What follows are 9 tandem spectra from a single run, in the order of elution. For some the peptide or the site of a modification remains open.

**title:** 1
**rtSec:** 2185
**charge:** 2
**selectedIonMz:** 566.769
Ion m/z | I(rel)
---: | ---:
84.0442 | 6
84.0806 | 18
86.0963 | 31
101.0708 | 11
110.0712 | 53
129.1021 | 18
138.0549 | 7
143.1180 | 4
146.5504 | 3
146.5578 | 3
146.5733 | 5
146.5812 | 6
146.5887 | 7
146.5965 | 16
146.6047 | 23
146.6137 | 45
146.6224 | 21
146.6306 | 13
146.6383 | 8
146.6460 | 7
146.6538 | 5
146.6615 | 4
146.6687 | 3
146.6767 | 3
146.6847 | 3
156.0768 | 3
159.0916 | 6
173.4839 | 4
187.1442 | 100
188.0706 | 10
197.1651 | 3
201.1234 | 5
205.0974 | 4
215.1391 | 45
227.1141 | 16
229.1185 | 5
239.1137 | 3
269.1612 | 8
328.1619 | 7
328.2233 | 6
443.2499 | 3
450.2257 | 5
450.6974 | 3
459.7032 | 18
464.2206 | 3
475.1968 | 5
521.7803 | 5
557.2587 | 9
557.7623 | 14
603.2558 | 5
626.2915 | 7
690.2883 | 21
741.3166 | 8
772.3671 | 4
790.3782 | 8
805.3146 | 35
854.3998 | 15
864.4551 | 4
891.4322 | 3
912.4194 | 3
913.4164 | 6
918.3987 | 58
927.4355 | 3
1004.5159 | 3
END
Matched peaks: imm. Q-NH3 84.0442 | imm. L/I 86.0963 | imm. Q 101.0708 | imm. H 110.0712 | a2 187.1442 | internal-LD-CO 201.1234 | b2 215.1391 | y2 227.1141 | internal-LD 229.1185 | internal-TH 239.1137 | y3 328.1619 | b3 328.2233 | b4 443.2499 | y8-H2O(2+) 450.6974 | y8(2+) 459.7032 | y4 475.1968 | parent-H2O(2+) 557.7623 | y5 603.2558 | y6-CH4SO 626.2915 | y6 690.2883 | y7-CH4SO 741.3166 | y7 805.3146 | y8-CH4SO 854.3998 | y8 918.3987
Best match: TLLDSQM[+15.9949]THA, very high, 99%
Calculated monoisotopic mass: 1131.5230 Da; Share of listed intensity explained: 60%; Protein match: Zinc finger protein 304 (ZNF304, Q9HCX3); Position in protein: 237-246

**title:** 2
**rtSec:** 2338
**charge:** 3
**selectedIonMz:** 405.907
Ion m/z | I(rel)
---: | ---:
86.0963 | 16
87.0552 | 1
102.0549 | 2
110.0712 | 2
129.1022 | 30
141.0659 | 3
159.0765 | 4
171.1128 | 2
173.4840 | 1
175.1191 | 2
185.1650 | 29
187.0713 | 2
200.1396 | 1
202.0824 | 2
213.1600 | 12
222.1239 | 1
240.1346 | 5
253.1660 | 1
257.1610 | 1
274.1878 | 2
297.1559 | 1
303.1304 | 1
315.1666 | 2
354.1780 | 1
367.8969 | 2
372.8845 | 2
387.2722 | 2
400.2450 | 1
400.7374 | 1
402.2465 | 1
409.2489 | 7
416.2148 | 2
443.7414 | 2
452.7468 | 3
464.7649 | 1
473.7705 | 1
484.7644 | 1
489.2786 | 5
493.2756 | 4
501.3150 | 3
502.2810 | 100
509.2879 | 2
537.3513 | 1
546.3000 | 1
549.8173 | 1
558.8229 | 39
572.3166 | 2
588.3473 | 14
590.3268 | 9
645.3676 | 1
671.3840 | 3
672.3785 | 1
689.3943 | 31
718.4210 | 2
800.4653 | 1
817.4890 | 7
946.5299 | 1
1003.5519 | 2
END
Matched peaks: imm. L/I 86.0963 | imm. N 87.0552 | imm. E 102.0549 | internal-GE-CO 159.0765 | internal-LG 171.1128 | a2 185.1650 | internal-GE 187.0713 | internal-SN 202.0824 | b2 213.1600 | y2-NH3 257.1610 | y2 274.1878 | internal-GEK-H2O 297.1559 | internal-TSN 303.1304 | internal-GEK 315.1666 | y10(3+) 372.8845 | y3 387.2722 | y7-H2O(2+) 400.2450 | y7-NH3(2+) 400.7374 | y7(2+) 409.2489 | internal-GEKT 416.2148 | y8-H2O(2+) 464.7649 | y8(2+) 473.7705 | y9-H2O(2+) 493.2756 | y4 501.3150 | y9(2+) 502.2810 | b10(2+) 549.8173 | y10(2+) 558.8229 | y5 588.3473 | y6-H2O 671.3840 | y6 689.3943 | y7-NH3 800.4653 | y7 817.4890 | y8 946.5299 | y9 1003.5519
Best match: VLGEKTSNLRV, very high, 99%
Calculated monoisotopic mass: 1214.6983 Da; Share of listed intensity explained: 79%; Protein match: Structural maintenance of chromosomes protein 1A (SMC1A, Q14683); Position in protein: 48-58

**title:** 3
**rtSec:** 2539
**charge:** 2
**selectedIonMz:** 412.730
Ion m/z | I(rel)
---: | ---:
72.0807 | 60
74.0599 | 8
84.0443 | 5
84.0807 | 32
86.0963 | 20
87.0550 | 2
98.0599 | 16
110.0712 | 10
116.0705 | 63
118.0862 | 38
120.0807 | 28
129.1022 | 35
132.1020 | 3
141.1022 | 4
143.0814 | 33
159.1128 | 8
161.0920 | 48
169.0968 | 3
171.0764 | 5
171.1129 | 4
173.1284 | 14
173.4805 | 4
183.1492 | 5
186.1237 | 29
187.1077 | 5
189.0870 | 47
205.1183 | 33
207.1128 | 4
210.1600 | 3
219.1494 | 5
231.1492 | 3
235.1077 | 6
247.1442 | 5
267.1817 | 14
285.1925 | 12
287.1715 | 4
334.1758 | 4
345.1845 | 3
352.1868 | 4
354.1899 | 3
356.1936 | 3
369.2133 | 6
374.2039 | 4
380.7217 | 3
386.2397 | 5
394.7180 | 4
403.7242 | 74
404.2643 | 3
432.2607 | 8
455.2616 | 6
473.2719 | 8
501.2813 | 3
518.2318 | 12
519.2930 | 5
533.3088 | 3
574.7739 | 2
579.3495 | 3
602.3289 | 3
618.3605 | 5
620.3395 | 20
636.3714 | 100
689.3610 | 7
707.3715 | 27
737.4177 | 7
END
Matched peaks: imm. V 72.0807 | imm. T 74.0599 | imm. K-NH3 84.0807 | y1 118.0862 | imm. F 120.0807 | a2 161.0920 | b2-H2O 171.0764 | internal-GK 186.1237 | y2-H2O 187.1077 | b2 189.0870 | y2 205.1183 | internal-FS-CO 207.1128 | internal-VF-CO 219.1494 | internal-FS 235.1077 | internal-VF 247.1442 | internal-GKV 285.1925 | internal-TGK 287.1715 | y3-H2O 334.1758 | b7-H2O(2+) 345.1845 | y3 352.1868 | b7(2+) 354.1899 | b4-H2O 356.1936 | y7(2+) 369.2133 | b4 374.2039 | internal-TGKV 386.2397 | parent-H2O(2+) 403.7242 | internal-GKVF 432.2607 | b5-H2O 455.2616 | b5 473.2719 | y5 579.3495 | b6-H2O 602.3289 | y6-H2O 618.3605 | b6 620.3395 | y6 636.3714 | b7-H2O 689.3610 | b7 707.3715 | y7 737.4177
Best match: STGKVFSV, very high, 99%
Calculated monoisotopic mass: 823.4440 Da; Share of listed intensity explained: 70%; Protein match: Iron-responsive element-binding protein 2 (IREB2, P48200); Position in protein: 929-936

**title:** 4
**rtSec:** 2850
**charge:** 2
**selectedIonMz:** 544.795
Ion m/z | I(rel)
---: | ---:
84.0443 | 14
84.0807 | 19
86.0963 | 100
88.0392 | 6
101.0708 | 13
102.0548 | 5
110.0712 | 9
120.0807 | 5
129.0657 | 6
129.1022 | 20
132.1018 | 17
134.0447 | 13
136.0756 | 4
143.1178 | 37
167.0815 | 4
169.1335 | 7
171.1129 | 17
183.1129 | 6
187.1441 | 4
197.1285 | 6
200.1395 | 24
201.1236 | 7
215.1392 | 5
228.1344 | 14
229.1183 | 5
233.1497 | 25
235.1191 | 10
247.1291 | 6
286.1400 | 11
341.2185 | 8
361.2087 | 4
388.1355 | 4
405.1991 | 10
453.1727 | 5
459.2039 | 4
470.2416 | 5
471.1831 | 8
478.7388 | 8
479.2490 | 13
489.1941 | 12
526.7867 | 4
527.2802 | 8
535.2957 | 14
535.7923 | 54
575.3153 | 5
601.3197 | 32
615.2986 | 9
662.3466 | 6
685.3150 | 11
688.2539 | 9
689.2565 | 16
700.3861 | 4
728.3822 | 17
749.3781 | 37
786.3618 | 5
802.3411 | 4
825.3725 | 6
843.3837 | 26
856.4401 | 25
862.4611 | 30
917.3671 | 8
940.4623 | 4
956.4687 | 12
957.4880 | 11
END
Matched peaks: imm. E-H2O 84.0443 | imm. K-NH3 84.0807 | imm. L/I 86.0963 | imm. Q 101.0708 | imm. E 102.0548 | y1 132.1018 | y2-H2O 215.1392 | y2 233.1497 | b4-NH3(2+) 235.1191 | y3 361.2087 | internal-EEE 388.1355 | b8-H2O(2+) 470.2416 | b8(2+) 479.2490 | parent-H2O(2+) 535.7923 | b5 615.2986 | a6 700.3861 | b6 728.3822 | b7 856.4401 | b8-NH3 940.4623 | b8 957.4880
Best match: KVEEEIQTL, low, 45%; else KEEVELQTL, very low, 30%; else LGTDIDLQTI, very low, 20%
Different peptides fit this precursor.
Probably co-isolated: NLISSGIRET [z=2] - b2 228.1344 | b3 341.2185 | y5 575.3153 | y6 662.3466 | y7 749.3781 | y8 862.4611

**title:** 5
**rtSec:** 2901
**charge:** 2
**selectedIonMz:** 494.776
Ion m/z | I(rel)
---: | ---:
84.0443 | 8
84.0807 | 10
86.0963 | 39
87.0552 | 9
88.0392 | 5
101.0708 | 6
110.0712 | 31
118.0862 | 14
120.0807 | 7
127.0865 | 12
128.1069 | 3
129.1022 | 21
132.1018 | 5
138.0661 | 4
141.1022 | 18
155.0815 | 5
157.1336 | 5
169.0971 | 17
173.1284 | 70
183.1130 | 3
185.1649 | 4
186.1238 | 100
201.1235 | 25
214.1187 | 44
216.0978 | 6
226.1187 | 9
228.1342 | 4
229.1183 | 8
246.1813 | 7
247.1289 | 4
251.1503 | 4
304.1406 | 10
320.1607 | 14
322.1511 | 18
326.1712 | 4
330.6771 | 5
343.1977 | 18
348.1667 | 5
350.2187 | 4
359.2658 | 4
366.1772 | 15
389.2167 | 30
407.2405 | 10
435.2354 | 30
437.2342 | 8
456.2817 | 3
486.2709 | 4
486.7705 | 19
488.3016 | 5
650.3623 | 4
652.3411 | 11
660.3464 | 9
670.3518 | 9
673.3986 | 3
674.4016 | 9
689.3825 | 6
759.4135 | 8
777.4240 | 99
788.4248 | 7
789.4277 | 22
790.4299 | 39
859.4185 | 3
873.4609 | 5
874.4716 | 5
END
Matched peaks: imm. Q-NH3 84.0443 | imm. L/I 86.0963 | imm. D 88.0392 | imm. Q 101.0708 | y1 132.1018 | a2 173.1284 | b2-H2O 183.1130 | b2 201.1235 | parent-NH3(2+) 486.2709 | y6 673.3986 | y7 788.4248
Best match: SLDSVQRAL, low, 45%
Probably co-isolated: NVPSHLPQV [z=2] - y1 118.0862 | b2 214.1187 | y3 343.1977 | y4 456.2817 | y7 777.4240 | b8 873.4609

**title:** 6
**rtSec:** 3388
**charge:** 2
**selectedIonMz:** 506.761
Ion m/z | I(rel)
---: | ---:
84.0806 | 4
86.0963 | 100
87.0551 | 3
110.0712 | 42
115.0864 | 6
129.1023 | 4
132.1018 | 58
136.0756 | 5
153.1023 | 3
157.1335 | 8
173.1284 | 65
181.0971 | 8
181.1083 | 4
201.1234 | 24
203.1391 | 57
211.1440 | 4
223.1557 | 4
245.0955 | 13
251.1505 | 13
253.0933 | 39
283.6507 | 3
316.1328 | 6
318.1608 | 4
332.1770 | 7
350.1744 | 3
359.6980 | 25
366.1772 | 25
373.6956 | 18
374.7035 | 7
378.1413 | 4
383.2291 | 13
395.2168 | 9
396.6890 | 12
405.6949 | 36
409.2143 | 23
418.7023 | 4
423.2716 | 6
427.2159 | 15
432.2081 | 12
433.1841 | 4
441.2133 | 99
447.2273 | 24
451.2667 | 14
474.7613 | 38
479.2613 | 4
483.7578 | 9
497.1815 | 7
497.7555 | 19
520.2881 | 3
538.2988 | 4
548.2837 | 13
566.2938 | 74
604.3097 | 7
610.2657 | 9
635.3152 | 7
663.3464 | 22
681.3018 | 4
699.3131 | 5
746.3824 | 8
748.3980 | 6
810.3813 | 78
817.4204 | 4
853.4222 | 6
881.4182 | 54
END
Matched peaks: imm. L/I 86.0963 | imm. H 110.0712 | y1 132.1018 | a2 173.1284 | b2 201.1234 | y2 203.1391 | internal-LH-CO 223.1557 | internal-PM[+15.9949] 245.0955 | internal-LH 251.1505 | internal-HD 253.0933 | b5(2+) 283.6507 | internal-PM[+15.9949]A 316.1328 | b6(2+) 332.1770 | y3 350.1744 | internal-LHD 366.1772 | y4-CH4SO 383.2291 | b7-H2O(2+) 396.6890 | b7(2+) 405.6949 | a4 423.2716 | b8-H2O(2+) 432.2081 | b8(2+) 441.2133 | y4 447.2273 | b4 451.2667 | parent-CH4SO(2+) 474.7613 | internal-LLHD 479.2613 | internal-HDPM[+15.9949] 497.1815 | parent-H2O(2+) 497.7555 | a5 538.2988 | b5-H2O 548.2837 | b5 566.2938 | y6-CH4SO 635.3152 | b6 663.3464 | y6-H2O 681.3018 | y6 699.3131 | b7-CH4SO 746.3824 | y7-CH4SO 748.3980 | b7 810.3813 | b8-CH4SO 817.4204 | a8 853.4222 | b8 881.4182
Best match: SLLHDPM[+15.9949]AL, very high, 99%
Calculated monoisotopic mass: 1011.5059 Da; Share of listed intensity explained: 84%; Protein match: AP-5 complex subunit beta-1 (AP5B1, Q2VPB7); Position in protein: 404-412

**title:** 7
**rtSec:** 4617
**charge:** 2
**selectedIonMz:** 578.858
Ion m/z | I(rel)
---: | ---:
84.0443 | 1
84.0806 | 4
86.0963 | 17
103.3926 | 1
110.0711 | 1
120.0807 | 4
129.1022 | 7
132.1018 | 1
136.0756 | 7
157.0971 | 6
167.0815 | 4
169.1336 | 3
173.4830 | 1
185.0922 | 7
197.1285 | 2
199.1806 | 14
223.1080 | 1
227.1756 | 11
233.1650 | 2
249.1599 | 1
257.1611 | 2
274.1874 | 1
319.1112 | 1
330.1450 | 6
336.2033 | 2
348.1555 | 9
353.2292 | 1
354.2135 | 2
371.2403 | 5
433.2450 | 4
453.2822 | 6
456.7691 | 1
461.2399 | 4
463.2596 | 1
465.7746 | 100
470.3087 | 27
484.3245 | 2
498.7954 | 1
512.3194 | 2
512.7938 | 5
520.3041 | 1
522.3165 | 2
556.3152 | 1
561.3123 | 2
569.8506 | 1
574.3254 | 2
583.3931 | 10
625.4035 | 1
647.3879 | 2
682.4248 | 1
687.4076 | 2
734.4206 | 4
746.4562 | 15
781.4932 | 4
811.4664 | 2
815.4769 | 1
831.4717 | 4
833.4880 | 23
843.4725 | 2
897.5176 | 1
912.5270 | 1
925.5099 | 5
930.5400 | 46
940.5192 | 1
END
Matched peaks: imm. L/I 86.0963 | imm. Y 136.0756 | internal-PS-CO 157.0971 | internal-PS-H2O 167.0815 | internal-PV-CO 169.1336 | internal-PS 185.0922 | internal-PV 197.1285 | a2 199.1806 | b2 227.1756 | y2-NH3 257.1611 | y2 274.1874 | internal-PSY-H2O 330.1450 | internal-PSY 348.1555 | internal-PVR 353.2292 | y4-NH3 453.2822 | y8-H2O(2+) 456.7691 | internal-LPSY 461.2399 | y8(2+) 465.7746 | y4 470.3087 | y9(2+) 522.3165 | b5-H2O 556.3152 | parent-H2O(2+) 569.8506 | b5 574.3254 | y5 583.3931 | b6 687.4076 | y6 746.4562 | y7-H2O 815.4769 | y7 833.4880 | y8-H2O 912.5270 | y8 930.5400
Best match: ILPSYIPVRV, high, 95%; else ILPSYIVPRV, very low, 5%
The peaks leave doubt about the order of one residue pair.
Calculated monoisotopic mass: 1155.7016 Da; Share of listed intensity explained: 80%; Protein match: Gamma-tubulin complex component 4 (TUBGCP4, Q9UGJ1); Position in protein: 263-272
Probably co-isolated: RLIEIGENVL [z=2] - y1 132.1018 | b4 512.3194 | b5 625.4035 | b6 682.4248 | b7 811.4664 | b8 925.5099

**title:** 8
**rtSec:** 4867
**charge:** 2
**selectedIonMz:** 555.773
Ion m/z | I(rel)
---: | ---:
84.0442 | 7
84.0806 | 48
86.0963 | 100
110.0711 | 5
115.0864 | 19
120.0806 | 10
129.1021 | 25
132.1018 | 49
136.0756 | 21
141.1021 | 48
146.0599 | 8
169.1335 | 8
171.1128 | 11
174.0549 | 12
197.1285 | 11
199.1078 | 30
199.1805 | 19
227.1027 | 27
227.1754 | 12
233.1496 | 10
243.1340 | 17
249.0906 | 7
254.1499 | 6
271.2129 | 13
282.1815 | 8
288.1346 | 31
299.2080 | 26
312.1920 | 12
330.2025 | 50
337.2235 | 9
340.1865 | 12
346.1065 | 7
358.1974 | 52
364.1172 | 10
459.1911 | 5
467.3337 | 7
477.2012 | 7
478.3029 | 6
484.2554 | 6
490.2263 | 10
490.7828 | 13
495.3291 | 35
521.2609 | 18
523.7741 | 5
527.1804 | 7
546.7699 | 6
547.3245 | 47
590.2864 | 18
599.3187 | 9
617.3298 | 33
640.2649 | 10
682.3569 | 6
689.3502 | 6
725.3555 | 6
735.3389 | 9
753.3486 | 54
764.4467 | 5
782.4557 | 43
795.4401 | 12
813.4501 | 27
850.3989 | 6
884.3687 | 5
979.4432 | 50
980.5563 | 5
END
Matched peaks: imm. E-H2O 84.0442 | imm. L/I 86.0963 | y1 132.1018 | imm. Y 136.0756 | a2 199.1805 | b2 227.1754 | y2-H2O 243.1340 | y3-H2O 340.1865 | internal-DTM[+15.9949]-H2O 346.1065 | y3 358.1974 | internal-DTM[+15.9949] 364.1172 | internal-LDTM[+15.9949] 477.2012 | y4 521.2609 | parent-CH4SO(2+) 523.7741 | internal-DTM[+15.9949]Y 527.1804 | parent-H2O(2+) 546.7699 | b5 590.2864 | b6-CH4SO 689.3502 | a6 725.3555 | b6-H2O 735.3389 | b6 753.3486 | b7 850.3989 | y7 884.3687 | b8 979.4432
Best match: ILDTM[+15.9949]YPEL, very high, 99%
Calculated monoisotopic mass: 1109.5315 Da; Share of listed intensity explained: 41%; Protein match: Little elongation complex subunit 1 (ICE1, Q9Y2F5); Position in protein: 1751-1759

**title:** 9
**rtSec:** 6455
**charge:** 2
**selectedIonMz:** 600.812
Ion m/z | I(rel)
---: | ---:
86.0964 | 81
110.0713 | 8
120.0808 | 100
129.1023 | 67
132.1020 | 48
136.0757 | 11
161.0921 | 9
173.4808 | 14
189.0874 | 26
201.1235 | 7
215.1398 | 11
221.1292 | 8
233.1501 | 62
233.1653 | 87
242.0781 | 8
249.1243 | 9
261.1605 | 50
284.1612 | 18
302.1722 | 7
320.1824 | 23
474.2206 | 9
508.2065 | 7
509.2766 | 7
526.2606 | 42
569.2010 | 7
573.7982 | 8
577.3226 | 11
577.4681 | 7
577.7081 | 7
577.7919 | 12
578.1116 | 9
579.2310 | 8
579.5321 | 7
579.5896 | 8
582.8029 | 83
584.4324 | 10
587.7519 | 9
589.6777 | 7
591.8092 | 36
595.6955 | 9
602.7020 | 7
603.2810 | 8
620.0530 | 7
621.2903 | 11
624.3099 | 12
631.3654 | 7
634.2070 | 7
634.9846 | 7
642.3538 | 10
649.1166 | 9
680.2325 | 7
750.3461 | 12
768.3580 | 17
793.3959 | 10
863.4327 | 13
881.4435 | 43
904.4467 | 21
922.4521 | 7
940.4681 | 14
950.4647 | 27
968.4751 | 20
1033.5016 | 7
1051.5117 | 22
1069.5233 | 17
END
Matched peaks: imm. L/I 86.0964 | imm. F 120.0808 | y1 132.1020 | internal-ST-CO 161.0921 | internal-ST 189.0874 | internal-LS 201.1235 | y2-H2O 215.1398 | internal-FT-CO 221.1292 | y2 233.1501 | a2 233.1653 | internal-FT 249.1243 | b2 261.1605 | y3-H2O 302.1722 | y3 320.1824 | b4 509.2766 | y6 577.3226 | parent-H2O(2+) 591.8092 | b5 624.3099 | b7-H2O 750.3461 | b7 768.3580 | y8 793.3959 | b8-H2O 863.4327 | b8 881.4435 | y9-H2O 922.4521 | y9 940.4681 | b9-H2O 950.4647 | b9 968.4751 | b10-H2O 1051.5117 | b10 1069.5233
Best match: FLFTDSGLSTL, very high, 99%
Calculated monoisotopic mass: 1199.6074 Da; Share of listed intensity explained: 62%; Protein match: NBAS subunit of NRZ tethering complex (NBAS, A2RRP1); Position in protein: 1707-1717

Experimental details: The sample under study is from Homo sapiens. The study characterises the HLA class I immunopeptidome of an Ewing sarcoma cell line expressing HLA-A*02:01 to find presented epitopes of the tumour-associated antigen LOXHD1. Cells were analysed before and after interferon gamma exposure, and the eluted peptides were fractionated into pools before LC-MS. The sample: run type: fraction series; strain: SK-N-MC expressing HLA-A*02:01; material: cells; health: Ewing sarcoma; treatment: interferon gamma; dose: 100 IU/mL; time: 24 h; extract: HLA class I peptides (bb7.2 immunoprecipitation); fraction: 6. Digestion protocol: none (no protease). The instrument in this experiment was Orbitrap Fusion; ions were fragmented by HCD.